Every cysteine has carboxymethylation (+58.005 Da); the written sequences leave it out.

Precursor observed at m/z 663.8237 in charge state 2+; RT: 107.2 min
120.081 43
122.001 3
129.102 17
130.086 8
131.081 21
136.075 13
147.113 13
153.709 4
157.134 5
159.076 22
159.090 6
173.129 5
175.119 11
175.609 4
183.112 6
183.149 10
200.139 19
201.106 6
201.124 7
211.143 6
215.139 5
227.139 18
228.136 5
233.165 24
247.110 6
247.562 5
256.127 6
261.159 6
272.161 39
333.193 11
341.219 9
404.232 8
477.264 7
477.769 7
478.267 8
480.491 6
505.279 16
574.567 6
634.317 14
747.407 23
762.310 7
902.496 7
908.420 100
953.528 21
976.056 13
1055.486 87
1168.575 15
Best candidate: SALFCLETAWK
ID confidence: 99%
Runners-up: none
Modified residues: only the fixed ones
Calculated monoisotopic mass: 1325.6326 Da
Precursor error: +0.2 ppm
Intensity explained: 67%
Stretches of unproven order: S1-A2
Identified fragments: 147.113 (y_1), 333.193 (y_2), 404.232 (y_3), 505.279 (y_4), 634.317 (y_5), 747.407 (y_6), 908.420 (y_7), 1055.486 (y_8), 1168.575 (y_9), 159.076 (b_2), 272.161 (b_3), 129.102 (y_1-H2O), 130.086 (y_1-NH3), 131.081 (a_2), 233.165 (internal LF-CO), 261.159 (internal LF), 120.081 (imm. F), 159.090 (imm. W)

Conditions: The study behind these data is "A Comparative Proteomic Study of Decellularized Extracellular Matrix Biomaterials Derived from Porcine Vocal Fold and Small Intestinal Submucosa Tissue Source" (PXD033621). The biological material was derived from Sus scrofa. Recorded for this sample: material: vocal fold; treatment: native (not decellularized). Protease: trypsin. Which instrument? Orbitrap Fusion.